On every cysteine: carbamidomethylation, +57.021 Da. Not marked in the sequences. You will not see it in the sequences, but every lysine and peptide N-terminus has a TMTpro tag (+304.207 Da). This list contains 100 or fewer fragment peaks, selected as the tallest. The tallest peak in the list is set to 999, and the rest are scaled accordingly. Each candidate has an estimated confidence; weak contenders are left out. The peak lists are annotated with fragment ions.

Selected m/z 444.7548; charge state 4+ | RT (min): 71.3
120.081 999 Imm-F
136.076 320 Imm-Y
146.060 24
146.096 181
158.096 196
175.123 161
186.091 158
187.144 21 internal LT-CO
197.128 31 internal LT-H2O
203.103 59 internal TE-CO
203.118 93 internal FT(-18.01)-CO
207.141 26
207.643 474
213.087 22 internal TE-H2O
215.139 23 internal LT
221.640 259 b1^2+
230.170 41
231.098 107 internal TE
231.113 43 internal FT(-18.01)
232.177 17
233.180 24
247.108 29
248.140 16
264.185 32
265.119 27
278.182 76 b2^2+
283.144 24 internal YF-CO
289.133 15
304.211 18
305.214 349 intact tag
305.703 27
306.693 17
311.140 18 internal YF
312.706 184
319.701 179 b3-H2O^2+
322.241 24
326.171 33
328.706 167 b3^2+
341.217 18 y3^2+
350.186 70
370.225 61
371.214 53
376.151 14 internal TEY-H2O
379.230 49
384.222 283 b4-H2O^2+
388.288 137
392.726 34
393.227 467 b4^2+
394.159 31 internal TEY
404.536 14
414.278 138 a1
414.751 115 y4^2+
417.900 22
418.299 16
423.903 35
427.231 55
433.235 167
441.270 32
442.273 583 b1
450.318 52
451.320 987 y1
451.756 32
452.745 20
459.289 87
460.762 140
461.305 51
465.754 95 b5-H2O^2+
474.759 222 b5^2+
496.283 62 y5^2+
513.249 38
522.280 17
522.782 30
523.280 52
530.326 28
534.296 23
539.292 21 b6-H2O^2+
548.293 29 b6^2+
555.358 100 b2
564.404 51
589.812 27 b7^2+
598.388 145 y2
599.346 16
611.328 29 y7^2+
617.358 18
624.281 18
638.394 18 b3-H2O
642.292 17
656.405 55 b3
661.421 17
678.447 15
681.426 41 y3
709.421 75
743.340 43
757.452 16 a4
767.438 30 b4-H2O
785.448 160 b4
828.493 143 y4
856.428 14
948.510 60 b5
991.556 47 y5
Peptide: HLTEYFT(-18.01)FK
Certainty: strong, 90%
Mods: dehydration on T7
Precursor error: -0.1 ppm
Share of listed intensity explained: 67%
Bonds covered: 8 of 8
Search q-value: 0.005

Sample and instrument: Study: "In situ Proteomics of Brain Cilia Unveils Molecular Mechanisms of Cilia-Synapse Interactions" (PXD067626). The sample was taken from Mus musculus. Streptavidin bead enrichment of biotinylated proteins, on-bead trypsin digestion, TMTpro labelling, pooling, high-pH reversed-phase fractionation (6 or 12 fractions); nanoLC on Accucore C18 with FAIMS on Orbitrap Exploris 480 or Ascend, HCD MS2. Protein digestion was performed with trypsin. Precursor fragmentation: HCD.